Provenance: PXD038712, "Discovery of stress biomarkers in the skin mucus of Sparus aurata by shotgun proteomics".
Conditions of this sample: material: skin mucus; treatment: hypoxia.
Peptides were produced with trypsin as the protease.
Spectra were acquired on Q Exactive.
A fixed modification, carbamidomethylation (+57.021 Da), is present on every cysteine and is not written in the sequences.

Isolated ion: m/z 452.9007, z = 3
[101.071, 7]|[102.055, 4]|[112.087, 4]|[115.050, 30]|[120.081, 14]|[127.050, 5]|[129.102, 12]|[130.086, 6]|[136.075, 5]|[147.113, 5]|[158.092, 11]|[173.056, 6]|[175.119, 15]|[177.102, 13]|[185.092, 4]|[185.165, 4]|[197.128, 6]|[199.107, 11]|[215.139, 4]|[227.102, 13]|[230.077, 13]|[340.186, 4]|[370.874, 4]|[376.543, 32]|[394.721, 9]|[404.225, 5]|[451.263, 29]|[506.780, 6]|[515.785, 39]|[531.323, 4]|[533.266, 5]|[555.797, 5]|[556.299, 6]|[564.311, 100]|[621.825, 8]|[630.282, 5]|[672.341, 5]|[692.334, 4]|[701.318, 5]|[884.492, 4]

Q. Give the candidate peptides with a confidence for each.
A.
1. GGDPELVRETQR - 0.99

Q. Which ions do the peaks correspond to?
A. 564.311 y9^2 | 515.785 y8^2 | 376.543 y9^3 | 115.050 b2 | 451.263 y7^2 | 175.119 y1 | 227.102 int PE | 230.077 b3 | 199.107 int PE-CO | 158.092 y1-NH3 | 394.721 y6^2 | 621.825 y10^2 | 101.071 immonium Q | 506.780 y8-H2O^2 | 556.299 y9-NH3^2+i | 173.056 int GD | 533.266 y4 | 672.341 y5-NH3 | 404.225 y3 | 555.797 y9-NH3^2 | 340.186 int PEL | 112.087 immonium R-NH3 | 884.492 y7-NH3 | 102.055 immonium E